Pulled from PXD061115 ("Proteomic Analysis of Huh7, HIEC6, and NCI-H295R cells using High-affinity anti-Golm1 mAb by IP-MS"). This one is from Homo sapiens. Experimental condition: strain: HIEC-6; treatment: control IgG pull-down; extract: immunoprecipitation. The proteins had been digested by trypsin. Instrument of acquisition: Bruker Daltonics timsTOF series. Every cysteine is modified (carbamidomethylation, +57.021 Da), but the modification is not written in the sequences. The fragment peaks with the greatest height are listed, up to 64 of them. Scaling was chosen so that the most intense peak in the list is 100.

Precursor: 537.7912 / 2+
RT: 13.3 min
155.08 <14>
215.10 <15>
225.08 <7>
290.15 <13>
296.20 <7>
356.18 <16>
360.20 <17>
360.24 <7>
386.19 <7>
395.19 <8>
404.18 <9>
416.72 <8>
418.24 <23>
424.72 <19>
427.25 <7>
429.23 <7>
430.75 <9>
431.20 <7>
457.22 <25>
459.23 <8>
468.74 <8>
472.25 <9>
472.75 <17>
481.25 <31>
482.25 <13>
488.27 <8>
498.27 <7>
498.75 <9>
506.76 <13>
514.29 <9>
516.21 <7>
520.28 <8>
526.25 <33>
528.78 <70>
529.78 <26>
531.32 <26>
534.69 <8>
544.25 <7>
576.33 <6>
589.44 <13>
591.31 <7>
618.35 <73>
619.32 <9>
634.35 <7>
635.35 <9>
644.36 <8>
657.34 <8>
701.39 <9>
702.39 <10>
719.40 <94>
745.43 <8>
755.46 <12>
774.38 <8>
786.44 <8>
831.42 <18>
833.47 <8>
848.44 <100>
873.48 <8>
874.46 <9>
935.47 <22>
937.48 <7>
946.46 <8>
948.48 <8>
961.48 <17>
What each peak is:
* 290.15 = y2
* 418.24 = y3
* 531.32 = y4
* 618.35 = y5
* 719.40 = y6
* 360.20 = y6^2
* 848.44 = y7
* 424.72 = y7^2
* 935.47 = y8
* 356.18 = b3
* 457.22 = b4
* 544.25 = b5
* 657.34 = b6
* 514.29 = y4-NH3
* 701.39 = y6-H2O
* 831.42 = y7-NH3
* 459.23 = y8-H2O^2
* 526.25 = b5-H2O
* 528.78 = precursor-H2O^2
Top hit: (+26)-LSETSIKDR
P(correct): 80%